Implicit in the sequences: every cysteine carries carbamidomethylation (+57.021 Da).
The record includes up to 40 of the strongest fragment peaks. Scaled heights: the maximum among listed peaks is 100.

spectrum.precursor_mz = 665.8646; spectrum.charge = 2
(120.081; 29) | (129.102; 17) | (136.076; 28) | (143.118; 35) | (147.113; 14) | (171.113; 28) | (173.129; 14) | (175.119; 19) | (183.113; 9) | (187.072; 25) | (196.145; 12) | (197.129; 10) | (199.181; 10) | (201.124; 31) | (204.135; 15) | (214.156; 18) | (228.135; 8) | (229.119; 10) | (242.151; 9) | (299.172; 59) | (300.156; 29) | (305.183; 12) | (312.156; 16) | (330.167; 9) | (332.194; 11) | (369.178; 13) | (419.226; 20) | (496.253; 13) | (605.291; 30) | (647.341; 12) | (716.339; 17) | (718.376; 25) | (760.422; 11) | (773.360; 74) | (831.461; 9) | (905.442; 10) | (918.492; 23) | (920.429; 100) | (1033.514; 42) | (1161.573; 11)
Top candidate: GEIISIIGESGAGK - very strong, 99%
Calculated monoisotopic mass: 1329.7140 Da; Explained intensity: 25%; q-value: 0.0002; From protein: Phosphonates import ATP-binding protein PhnC (phnC, Q8REG7); Protein positions: 30-43; Species: Fusobacterium nucleatum; Residues whose order the peaks leave open: G1-E2, G8-E9, G11-A12
Ions assigned: 129.10: y1-H2O, 147.11: y1, 187.07: b2, 204.14: y2, 300.16: b3, 332.19: y4, 419.23: y5, 605.29: y7, 718.38: y8, 831.46: y9, 918.49: y10

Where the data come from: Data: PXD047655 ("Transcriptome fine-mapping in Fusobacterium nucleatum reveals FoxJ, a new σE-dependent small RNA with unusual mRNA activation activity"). The origin of the sample is Fusobacterium nucleatum subsp. nucleatum ATCC 23726. Digestion protease: trypsin. MS instrument: Orbitrap Fusion | fragmentation: HCD.